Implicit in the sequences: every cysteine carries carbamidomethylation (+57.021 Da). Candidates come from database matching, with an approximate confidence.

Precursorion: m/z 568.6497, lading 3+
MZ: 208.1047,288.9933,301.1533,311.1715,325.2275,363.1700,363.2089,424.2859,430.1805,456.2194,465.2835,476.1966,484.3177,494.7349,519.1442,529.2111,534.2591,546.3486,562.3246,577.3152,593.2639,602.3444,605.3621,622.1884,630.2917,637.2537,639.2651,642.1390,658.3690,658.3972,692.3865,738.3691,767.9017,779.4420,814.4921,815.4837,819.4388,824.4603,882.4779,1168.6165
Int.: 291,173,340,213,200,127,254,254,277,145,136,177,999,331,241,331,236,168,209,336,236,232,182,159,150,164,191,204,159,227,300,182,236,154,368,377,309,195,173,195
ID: LLHTPQEASSGVPIVR
Reliability: probable, 90%
Alternative assignments: none close
Modifications: none; Formula: C75H126N22O23; Precursor mass error: -5.5 ppm; Intensity explained: 21%; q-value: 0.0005; Order not fixed by the main ion series: L1-T4, Q6-E7, S9-V12, P13-R16
Peaks accounted for: 465.2835 = b(4), 484.3177 = y(4), 562.3246 = b(5), 814.4921 = y(8), 819.4388 = b(7)

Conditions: The digestion used trypsin. Recorded on timsTOF Pro.